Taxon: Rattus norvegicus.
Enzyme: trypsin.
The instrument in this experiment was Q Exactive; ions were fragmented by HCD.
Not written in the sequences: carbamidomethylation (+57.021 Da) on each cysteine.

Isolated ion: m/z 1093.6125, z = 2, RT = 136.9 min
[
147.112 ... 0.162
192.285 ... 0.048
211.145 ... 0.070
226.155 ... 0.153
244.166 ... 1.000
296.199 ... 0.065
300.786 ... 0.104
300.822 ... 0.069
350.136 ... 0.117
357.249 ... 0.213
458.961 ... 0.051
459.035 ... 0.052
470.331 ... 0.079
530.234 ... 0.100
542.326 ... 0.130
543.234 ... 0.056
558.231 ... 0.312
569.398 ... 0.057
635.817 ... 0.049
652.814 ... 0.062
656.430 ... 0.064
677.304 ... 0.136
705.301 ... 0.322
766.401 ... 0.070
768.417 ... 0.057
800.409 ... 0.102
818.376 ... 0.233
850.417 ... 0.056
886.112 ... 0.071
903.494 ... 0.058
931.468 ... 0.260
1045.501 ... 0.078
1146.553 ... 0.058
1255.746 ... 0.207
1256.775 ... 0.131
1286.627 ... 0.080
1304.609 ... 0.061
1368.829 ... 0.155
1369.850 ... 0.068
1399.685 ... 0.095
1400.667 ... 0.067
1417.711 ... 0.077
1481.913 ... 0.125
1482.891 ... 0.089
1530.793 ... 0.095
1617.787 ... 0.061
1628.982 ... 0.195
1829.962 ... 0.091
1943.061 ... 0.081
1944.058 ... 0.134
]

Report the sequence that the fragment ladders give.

The precursor at m/z 1093.6125, charge 2+, has a neutral mass of 2185.210 Da.

From a start of water plus a proton (19.018), the y ions read from the C-terminal end:
y1 147.112: +128.094 = K
y2 244.166: +97.054 = P
y3 357.249: +113.083 = L/I
y4 470.331: +113.082 = L/I
y5 569.398: +99.067 = V
y6 656.430: +87.032 = S
y ion 1255.746: +599.316 = a gap (residues unknown)
y ion 1368.829: +113.083 = L/I
y ion 1481.913: +113.084 = L/I
y ion 1628.982: +147.069 = F
Last y -> MH+ (whole peptide): 557.24 = a gap (residues unknown)

b ions: N-terminus first, starting mass one proton (1.007):
b ion 350.136: +349.129 = tentatively W + Y, order unknown
b ion 558.231: +208.095 = tentatively A + H, order unknown
b ion 705.301: +147.070 = F
b ion 818.376: +113.075 = L/I
b ion 931.468: +113.092 = L/I
b ion 1045.501: +114.033 = N
b ion 1146.553: +101.052 = T
b ion 1304.609: +158.056 = tentatively A + S, or G + T, order unknown
b ion 1417.711: +113.102 = L/I
b ion 1530.793: +113.082 = L/I
b ion 1829.962: +299.169 = tentatively L/I + W, order unknown
b ion 1943.061: +113.099 = L/I
From the last b ion to the whole peptide (MH+, less water): 225.15 = tentatively K + P, order unknown

Partial sequence: [349.129 Da][208.095 Da]FLLNT[158.056 Da]LLSVLLPK. Read L as L or I.

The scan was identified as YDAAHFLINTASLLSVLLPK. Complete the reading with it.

- YDA: calculated 349.127, observed 349.129
- AH: calculated 208.096, observed 208.095
- AS: calculated 158.069, observed 158.056
Whole peptide: calculated 2185.215 Da, measured 2185.210.

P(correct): 0.99
Fragment assignments: {"y1": 147.112, "internal LP": 211.145, "y2-H2O": 226.155, "y2": 244.166, "b3": 350.136, "y3": 357.249, "y4": 470.331, "a5": 530.234, "b5": 558.231, "y5": 569.398, "b12++": 652.814, "y6": 656.430, "a6": 677.304, "b6": 705.301, "b15-H2O++": 800.409, "b7": 818.376, "b8": 931.468, "b9": 1045.501, "b10": 1146.553, "y12": 1255.746, "b12-H2O": 1286.627, "b12": 1304.609, "y13": 1368.829, "b13-H2O": 1399.685, "b13-NH3": 1400.667, "b13": 1417.711, "y14": 1481.913, "b14": 1530.793, "y15": 1628.982, "b17": 1829.962, "b18": 1943.061, "b18 isotope": 1944.058}